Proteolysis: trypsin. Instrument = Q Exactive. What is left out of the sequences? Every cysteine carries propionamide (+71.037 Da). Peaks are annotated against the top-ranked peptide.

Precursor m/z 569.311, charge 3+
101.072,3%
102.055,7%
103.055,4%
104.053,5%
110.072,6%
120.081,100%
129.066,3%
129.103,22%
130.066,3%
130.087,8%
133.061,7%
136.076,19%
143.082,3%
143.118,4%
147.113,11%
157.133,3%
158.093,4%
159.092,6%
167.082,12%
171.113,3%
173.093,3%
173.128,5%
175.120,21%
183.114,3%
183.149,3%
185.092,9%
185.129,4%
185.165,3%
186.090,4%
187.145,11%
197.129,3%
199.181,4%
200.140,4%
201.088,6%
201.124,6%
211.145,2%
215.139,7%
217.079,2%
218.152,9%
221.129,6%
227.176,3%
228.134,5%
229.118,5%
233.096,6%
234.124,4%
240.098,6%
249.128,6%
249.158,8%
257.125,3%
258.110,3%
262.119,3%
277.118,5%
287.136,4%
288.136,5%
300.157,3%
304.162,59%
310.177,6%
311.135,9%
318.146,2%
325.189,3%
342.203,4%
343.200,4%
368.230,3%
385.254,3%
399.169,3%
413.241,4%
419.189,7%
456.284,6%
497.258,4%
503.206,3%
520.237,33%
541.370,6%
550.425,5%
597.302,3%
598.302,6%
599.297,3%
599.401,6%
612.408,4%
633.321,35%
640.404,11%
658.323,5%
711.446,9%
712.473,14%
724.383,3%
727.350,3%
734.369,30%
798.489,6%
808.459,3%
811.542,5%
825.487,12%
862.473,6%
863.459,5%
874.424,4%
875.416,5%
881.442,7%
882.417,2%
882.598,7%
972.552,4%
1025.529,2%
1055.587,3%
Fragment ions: y1 +R (175.120) | y2 +E (304.162) | y3 +D (419.189) | y4 +T (520.237) | y5 +I (633.321) | y6 +T (734.369) | y7 +F (881.442) | b3 +KVD (343.200) | b4 +L (456.284) | b6 +IA (640.404) | b7 +A (711.446) | b8 +N (825.487) | b8++ (413.241) | b9 +F (972.552) | y1-NH3 (158.093) | y2-NH3 (287.136) | y4-NH3 (503.206) | b2-NH3 (211.145) | b3-H2O (325.189) | b8-NH3 (808.459) | b10-H2O (1055.587) | a6 (612.408) | internal AA (143.082) | internal IA-CO (157.133) | internal IA (185.129) | internal AN (186.090) | internal TI-CO (187.145) | internal TI-H2O (197.129) | internal LI-CO (199.181) | internal DL-CO (201.124) | internal TI (215.139) | internal LI (227.176) | internal DL (229.118) | internal NF-CO (234.124) | internal AAN (257.125) | internal NF (262.119) | internal DLI (342.203) | Imm-E (102.055) | Imm-F (120.081)
Sequences that fit:
1. KVDLIAANFTITDER (confidence 99%)
Elemental formula: C75H124N20O25 | Matched intensity: 57%